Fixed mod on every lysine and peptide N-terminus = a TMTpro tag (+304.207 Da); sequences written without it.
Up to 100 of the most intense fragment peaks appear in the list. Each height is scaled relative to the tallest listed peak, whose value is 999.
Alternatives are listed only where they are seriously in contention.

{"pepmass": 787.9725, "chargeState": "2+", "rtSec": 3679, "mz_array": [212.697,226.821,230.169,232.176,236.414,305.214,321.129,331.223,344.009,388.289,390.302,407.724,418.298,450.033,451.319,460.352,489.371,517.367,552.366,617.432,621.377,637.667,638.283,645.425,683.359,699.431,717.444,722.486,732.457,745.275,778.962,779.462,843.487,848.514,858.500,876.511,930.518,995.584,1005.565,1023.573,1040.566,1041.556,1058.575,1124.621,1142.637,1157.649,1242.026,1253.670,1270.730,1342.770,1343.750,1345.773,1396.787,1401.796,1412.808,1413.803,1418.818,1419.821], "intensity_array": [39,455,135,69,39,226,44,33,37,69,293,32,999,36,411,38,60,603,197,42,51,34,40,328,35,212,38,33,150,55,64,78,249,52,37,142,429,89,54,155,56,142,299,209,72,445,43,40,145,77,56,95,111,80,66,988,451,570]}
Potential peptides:
* LVQSGSFTK, confident, 99%
Modifications: only the fixed ones; Theoretical neutral mass: 1573.9325 Da; Precursor error: -1.3 ppm; Explained intensity: 59%; Protein: Transcriptional regulator (lysR, Q6MP58); Species: Bdellovibrio bacteriovorus
Interpreted peaks: intact tag at 305.214; a1 at 390.302; b1 at 418.298; y1 at 451.319; a2 at 489.371; b2 at 517.367; y2 at 552.366; a3 at 617.432; b3 at 645.425; y3 at 699.431; b4 at 732.457; parent-H2O++ at 778.962; parent-NH3++ at 779.462; y5 at 843.487; a6 at 848.514; b6-H2O at 858.500; b6 at 876.511; y6 at 930.518; a7 at 995.584; b7-H2O at 1005.565; b7 at 1023.573; y7-H2O at 1040.566; y7-NH3 at 1041.556; y7 at 1058.575; b8 at 1124.621; y8 at 1157.649

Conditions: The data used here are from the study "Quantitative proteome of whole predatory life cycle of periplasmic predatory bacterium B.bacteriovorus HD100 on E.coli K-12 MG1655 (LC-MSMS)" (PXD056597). Material from Bdellovibrio bacteriovorus HD100 was analysed. Experimental condition: strain: HD100 and K-12 MG1655; material: cell pellet; genotype: wild type; medium: Ca/HEPES buffer. The protein sample was treated with trypsin for digestion. Measured on Orbitrap Fusion Lumos.